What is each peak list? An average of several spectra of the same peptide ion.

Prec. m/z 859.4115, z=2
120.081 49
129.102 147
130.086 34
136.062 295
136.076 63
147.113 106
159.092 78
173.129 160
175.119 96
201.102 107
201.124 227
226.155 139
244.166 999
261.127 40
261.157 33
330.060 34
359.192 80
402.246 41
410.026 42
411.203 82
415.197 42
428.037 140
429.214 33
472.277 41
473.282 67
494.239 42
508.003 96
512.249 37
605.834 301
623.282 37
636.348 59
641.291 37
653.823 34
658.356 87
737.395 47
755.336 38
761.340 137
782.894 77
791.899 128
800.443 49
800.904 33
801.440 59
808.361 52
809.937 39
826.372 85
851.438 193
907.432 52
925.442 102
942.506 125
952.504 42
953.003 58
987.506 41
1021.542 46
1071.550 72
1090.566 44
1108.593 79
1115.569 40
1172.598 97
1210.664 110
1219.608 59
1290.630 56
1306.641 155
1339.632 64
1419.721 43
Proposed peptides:
1. TVIS[Phospho]ESGINTYAQVR, 0.60
2. TVISES[Phospho]GINTYAQVR, 0.40
The peaks do not settle the modification site.
Protein match: Tryptophan biosynthesis protein TrpCF (trpC, P00909)
Peak identities, assuming the first: imm Y = 136.076, a2 = 173.129, y1 = 175.119, b2 = 201.124, y3 = 402.246, y4 = 473.282, y5 = 636.348, y12-H3PO4++ = 653.823, y6 = 737.395, y7 = 851.438, y9 = 1021.542, y10-H2O = 1090.566, y11-H2O = 1219.608, y12-H3PO4 = 1306.641, y13-H3PO4 = 1419.721

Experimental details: Sampled organism(s): Escherichia coli. Dissociation method: HCD.